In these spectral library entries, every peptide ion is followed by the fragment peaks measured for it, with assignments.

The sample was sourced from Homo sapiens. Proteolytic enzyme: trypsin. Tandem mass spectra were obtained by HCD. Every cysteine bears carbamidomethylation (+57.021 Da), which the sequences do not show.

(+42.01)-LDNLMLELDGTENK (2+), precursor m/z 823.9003
110.07 11
120.08 15
128.11 29 a1
129.10 25 y1-H2O
130.07 5
130.09 5 y1-NH3
136.08 9
143.12 11
147.11 10 y1
159.09 11
169.13 5
175.12 11
185.17 6
197.13 9
200.10 6
200.14 8 int NL-CO
213.09 5
213.16 9
215.14 9
216.13 5
225.12 7
226.12 5
228.13 7 int NL
229.12 5 int LD
230.08 5 int DN
239.11 9
242.15 6
242.19 7
243.13 16 a2
244.13 6 y2-NH3
253.12 14 b2-H2O
261.16 16 y2
271.13 39 b2
331.20 10
343.16 8 int DNL
357.18 5 a3
367.16 13 b3-H2O
369.18 7
372.19 8 y3-H2O
374.18 5 int MLE
385.14 5
385.17 100 b3
390.20 7 y3
440.21 6
452.25 5
453.23 8
470.26 13 a4
480.25 8 b4-H2O
491.25 6 y4
494.26 5
498.22 5
498.26 35 b4
536.27 7
548.27 30 y5
629.30 5 b5
644.41 5
663.30 19 y6
776.38 19 y7
856.49 14
887.41 6 y8-H2O
905.42 20 y8
1018.51 31 y9
1131.54 5 y10-H2O
1149.55 28 y10
Confidence: 99%